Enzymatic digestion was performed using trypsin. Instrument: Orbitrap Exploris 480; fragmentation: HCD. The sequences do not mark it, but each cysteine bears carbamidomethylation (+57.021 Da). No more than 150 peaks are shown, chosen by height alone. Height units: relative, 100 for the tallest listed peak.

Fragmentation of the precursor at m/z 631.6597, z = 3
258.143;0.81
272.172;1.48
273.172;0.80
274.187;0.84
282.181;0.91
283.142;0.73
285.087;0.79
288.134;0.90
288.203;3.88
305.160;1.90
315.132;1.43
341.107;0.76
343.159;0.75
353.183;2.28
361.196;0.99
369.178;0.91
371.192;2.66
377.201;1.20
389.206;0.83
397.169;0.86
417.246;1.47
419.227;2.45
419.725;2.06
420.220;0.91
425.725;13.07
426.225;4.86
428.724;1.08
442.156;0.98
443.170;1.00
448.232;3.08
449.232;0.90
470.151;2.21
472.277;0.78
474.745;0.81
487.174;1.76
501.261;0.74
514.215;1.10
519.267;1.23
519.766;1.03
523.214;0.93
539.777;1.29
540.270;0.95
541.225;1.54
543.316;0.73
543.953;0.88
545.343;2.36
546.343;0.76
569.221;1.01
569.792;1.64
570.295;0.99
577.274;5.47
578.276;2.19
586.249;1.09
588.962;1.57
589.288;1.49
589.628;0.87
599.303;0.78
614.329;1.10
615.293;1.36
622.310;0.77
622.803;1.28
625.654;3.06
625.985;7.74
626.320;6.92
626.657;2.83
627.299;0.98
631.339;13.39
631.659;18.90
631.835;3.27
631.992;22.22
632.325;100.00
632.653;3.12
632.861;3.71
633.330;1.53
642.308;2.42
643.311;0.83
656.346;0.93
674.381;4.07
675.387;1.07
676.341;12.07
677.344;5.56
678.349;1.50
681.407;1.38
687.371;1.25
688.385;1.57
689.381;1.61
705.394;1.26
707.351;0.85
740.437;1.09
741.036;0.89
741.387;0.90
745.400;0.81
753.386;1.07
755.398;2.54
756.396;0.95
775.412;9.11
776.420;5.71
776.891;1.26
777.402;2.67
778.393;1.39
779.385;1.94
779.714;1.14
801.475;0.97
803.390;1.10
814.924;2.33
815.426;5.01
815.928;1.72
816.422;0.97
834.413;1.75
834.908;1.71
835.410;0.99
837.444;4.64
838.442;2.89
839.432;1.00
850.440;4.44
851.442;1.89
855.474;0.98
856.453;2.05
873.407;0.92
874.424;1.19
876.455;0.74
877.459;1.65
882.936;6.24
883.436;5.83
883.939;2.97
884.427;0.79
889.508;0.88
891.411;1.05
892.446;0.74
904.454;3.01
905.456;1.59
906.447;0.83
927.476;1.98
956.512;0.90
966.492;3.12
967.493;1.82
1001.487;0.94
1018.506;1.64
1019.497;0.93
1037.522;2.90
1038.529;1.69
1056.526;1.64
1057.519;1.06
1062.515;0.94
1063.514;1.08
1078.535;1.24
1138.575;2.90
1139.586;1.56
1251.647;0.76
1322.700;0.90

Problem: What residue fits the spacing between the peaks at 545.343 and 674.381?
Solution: A difference of 129.038 is observed; it matches glutamate (E), residue mass 129.043.

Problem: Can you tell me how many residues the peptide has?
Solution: It has 16 residues.

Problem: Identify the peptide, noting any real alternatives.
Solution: KPDTEALTAEYEKELR
Certainty: 0.99
Other possibilities: -

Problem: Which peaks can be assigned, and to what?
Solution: y4^2+ (273.172), y2 (288.203), y3 (417.246), y6^2+ (419.227), y6^2+ 13C (419.725), b8^2+ (428.724), y7-18^2+ (474.745), int PDTEA (514.215), y8^2+ (519.267), y8^2+ 13C (519.766), y4 (545.343), y4 13C (546.343), y9^2+ (569.792), y9^2+ 13C (570.295), y15^3+ (588.962), precursor-18^3+ (625.654), precursor-17^3+ (625.985), precursor-17^3+ 13C (626.320), precursor-17^3+ 13C2 (626.657), int PDTEAL (627.299), precursor^3+ (631.659), precursor^3+ 13C (631.992), b6 (642.308), b6 13C (643.311), y5 (674.381), y5 13C (675.387), b7 (755.398), b7 13C (756.396), y13^2+ (776.891), b14^2+ (803.390), y14^2+ (834.413), y14^2+ 13C (834.908), y14^2+ 13C2 (835.410), y6 (837.444), y6 13C (838.442), b8 (856.453), y15-17^2+ (874.424), y15^2+ (882.936), y15^2+ 13C (883.436), y15^2+ 13C2 (883.939), b9 (927.476), y7 (966.492), y7 13C (967.493), y8 (1037.522), y8 13C (1038.529), b10 (1056.526), y9 (1138.575), y9 13C (1139.586), y10 (1251.647), y11 (1322.700)